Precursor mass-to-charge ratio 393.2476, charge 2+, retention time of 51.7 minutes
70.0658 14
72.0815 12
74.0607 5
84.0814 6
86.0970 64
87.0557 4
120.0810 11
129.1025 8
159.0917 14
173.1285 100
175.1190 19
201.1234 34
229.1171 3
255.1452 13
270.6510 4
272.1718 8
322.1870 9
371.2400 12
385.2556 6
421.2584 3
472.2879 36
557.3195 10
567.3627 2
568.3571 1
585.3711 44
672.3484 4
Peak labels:
y1 +R	175.1190
y2 +P	272.1718
y3 +L	385.2556
y4 +S	472.2879
y5 +L	585.3711
b2 +SL	201.1234
y2-NH3	255.1452
y5-H2O	567.3627
a2	173.1285
immonium P	70.0658
immonium L/I	86.0970
What it could be:
1) SLLSLPR	0.99
Modified residues: none | Monoisotopic mass: 784.4807 Da | Protein: Histone-lysine N-methyltransferase EHMT2 (Ehmt2, Q9Z148) | Position in protein: 41-47 | Neutral mass: 784.481 Da | Residues the ladder does not order: S1-L2

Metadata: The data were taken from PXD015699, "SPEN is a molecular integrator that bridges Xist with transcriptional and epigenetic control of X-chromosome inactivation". The sample was prepared from Mus musculus. Sample conditions: material: nuclear extract; extract: GFP-trap immunoprecipitate. Cleavage enzyme: trypsin. The measurements used Q Exactive HF-X as the mass spectrometer and HCD for fragmentation.